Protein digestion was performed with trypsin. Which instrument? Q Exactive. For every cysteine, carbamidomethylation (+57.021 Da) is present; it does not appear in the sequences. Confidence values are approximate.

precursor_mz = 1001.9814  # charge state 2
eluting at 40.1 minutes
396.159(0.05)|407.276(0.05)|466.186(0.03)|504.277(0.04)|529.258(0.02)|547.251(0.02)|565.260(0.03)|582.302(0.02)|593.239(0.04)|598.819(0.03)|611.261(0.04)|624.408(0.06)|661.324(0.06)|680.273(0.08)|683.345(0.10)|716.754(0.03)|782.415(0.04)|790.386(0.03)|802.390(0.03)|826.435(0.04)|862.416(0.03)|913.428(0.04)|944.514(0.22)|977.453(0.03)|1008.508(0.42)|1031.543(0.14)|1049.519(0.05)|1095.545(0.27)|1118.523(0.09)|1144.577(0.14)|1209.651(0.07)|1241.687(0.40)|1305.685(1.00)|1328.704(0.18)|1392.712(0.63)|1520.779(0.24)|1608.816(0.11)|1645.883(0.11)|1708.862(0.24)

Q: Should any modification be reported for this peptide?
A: Yes. On the peptide: oxidation on M2 and oxidation on M14.

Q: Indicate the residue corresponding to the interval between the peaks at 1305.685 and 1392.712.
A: Between the peaks lies a gap of 87.027, matching serine (S), for which the residue mass is 87.032.

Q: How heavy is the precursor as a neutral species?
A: M = (m/z − 1.00728) × 2 = 2001.948 Da.

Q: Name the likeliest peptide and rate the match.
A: {"FM[Oxidation]TSGASPLSPEVM[Oxidation]EFLK": "near certain, 99%"}

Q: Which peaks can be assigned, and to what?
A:
ion	m/z
y11	1305.685
y12	1392.712
y8	1008.508
y11-CH4SO	1241.687
y9	1095.545
y14	1520.779
y16	1708.862
y8-CH4SO	944.514
y9-CH4SO	1031.543
y5	683.345
b7-H2O	680.273
b3	396.159
b6	611.261
b6-H2O	593.239
y6	782.415
b10-H2O	977.453
b6-CH4SO	547.251

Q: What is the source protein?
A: Long chain acyl-CoA synthetase 6, peroxisomal (LACS6, Q8LPS1), residues 420 to 437; the same sequence is also encoded elsewhere (other genes: 1).

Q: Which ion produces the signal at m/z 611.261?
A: At m/z 611.261: b6, corresponding to the first 6 residues (FMTSGA), charge 1+.

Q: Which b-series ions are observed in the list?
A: b3 and b6.

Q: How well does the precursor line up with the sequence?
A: The calculated m/z is 1001.9787, so the error is +2.7 ppm.